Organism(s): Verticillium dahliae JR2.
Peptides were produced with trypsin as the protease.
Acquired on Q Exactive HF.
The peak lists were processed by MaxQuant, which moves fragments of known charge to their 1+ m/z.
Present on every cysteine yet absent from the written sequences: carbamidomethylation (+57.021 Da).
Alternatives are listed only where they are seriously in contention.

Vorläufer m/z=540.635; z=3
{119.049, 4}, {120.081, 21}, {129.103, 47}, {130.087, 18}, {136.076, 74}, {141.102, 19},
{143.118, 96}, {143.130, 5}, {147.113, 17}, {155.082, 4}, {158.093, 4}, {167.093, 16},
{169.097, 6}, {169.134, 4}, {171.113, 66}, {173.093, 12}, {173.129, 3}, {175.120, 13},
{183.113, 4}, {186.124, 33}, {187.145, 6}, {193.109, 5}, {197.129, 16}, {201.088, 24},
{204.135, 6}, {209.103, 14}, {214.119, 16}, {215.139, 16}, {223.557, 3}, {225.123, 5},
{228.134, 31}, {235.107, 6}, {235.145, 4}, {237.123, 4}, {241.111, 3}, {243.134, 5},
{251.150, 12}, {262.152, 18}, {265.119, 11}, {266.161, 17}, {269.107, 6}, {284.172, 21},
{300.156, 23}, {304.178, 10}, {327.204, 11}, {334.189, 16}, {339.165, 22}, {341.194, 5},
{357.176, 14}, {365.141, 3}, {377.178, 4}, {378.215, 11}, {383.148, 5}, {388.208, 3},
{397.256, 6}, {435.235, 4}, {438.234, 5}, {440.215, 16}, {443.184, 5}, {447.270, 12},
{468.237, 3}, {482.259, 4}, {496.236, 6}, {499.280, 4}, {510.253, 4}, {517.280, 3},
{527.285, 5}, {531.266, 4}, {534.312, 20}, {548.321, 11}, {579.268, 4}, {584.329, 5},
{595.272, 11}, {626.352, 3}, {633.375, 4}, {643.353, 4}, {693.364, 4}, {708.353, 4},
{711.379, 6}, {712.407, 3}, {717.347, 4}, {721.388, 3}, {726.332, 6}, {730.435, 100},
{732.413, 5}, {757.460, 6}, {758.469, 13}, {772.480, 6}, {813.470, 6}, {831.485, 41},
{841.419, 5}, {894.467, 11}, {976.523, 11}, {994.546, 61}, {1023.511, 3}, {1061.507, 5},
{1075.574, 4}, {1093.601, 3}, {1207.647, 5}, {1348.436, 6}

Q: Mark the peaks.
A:
147.113,y1+ +K
284.172,y2+ +H
397.256,y3+ +I
534.312,y4+ +H
730.435,y6+ +PV
831.485,y7+ +T
994.546,y8+ +Y
1207.647,y10+ +NV
171.113,b2+ +VA
300.156,b3+ +E
527.285,b5+ +LN
626.352,b6+ +V
129.103,y1-H2O+
130.087,y1-NH3+
266.161,y2-H2O+
813.470,y7-H2O+
510.253,b5-NH3+
143.118,a2+
169.134,int. PV-CO
173.093,int. AE-CO
186.124,int. NV-CO
197.129,int. PV
201.088,int. AE
214.119,int. NV
215.139,int. EL-CO
225.123,int. EL-H2O
228.134,int. LN
237.123,int. YT-CO
243.134,int. EL
251.150,int. HI
265.119,int. YT
327.204,int. LNV
334.189,int. PVH
339.165,int. ELN-H2O
357.176,int. ELN
388.208,int. HIH
435.235,int. TPVH
447.270,int. PVHI
584.329,int. PVHIH
136.076,immonium Y

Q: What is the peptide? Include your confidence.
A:
1. VAELNVYTPVHIHK, 99%

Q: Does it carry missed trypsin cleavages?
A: None.

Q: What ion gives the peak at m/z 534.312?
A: Identity of m/z 534.312: y4+ - the last 4 residues (HIHK), charge 1+.